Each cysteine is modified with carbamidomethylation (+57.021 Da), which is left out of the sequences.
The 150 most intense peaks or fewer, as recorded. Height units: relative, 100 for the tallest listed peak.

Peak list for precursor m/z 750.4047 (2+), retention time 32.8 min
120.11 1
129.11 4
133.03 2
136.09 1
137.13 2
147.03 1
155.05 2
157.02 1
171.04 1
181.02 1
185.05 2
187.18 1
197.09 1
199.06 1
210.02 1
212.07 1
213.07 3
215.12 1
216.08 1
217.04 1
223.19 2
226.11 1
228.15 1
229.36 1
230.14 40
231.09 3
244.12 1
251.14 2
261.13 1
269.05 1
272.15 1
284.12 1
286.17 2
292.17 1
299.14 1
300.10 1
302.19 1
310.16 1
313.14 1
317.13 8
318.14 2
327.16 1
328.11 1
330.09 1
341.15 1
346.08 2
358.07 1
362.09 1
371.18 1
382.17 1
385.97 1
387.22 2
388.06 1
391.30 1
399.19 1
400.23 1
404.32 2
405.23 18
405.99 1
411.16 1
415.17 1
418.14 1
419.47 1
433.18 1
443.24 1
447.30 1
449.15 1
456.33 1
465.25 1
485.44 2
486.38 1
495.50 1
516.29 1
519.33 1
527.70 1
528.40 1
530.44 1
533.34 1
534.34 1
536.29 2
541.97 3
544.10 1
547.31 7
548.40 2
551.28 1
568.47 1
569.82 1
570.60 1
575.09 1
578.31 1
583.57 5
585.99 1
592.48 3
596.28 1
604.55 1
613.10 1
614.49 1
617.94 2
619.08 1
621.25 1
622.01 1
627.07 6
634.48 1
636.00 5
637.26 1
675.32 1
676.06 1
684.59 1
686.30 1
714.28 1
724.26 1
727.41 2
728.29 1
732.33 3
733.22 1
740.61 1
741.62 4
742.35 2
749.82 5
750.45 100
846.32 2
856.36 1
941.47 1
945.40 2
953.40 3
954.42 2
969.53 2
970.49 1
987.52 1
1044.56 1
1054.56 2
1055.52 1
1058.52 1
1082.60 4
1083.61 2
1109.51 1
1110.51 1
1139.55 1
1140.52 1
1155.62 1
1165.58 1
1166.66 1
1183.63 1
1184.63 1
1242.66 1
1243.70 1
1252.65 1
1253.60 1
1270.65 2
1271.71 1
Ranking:
#1 KYVRPPPMLTSPN: 0.80
#2 KYVRPPPMITSPN: 0.15
These differ only by I and L, which have the same mass.
Fragment annotation for the first candidate: 133.03 y1, 213.07 y2-17, 230.14 y2, 300.10 y3-17, 317.13 y3, 400.23 y4-18, 541.97 b9^2, 547.31 b4, 548.40 b4 iso1, 592.48 b10^2, 627.07 b11-18^2, 636.00 b11^2, 741.62 parent-18^2, 742.35 y7-17, 953.40 y9, 954.42 y9 iso1, 969.53 b8, 970.49 b8 iso1, 1082.60 b9, 1083.61 b9 iso1, 1165.58 b10-18, 1183.63 b10, 1184.63 b10 iso1, 1252.65 b11-18, 1253.60 b11-17, 1270.65 b11, 1271.71 b11 iso1

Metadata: The sample was obtained from Saccharomyces cerevisiae. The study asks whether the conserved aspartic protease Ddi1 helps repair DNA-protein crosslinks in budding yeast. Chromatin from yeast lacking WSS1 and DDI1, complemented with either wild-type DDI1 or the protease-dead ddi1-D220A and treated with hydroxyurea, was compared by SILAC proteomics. Recorded for this sample: material: chromatin fraction. The peptides come from proteins digested with trypsin. Spectra from Orbitrap Fusion, fragmentation method HCD. Expect fragment mass errors of up to 0.5 m/z.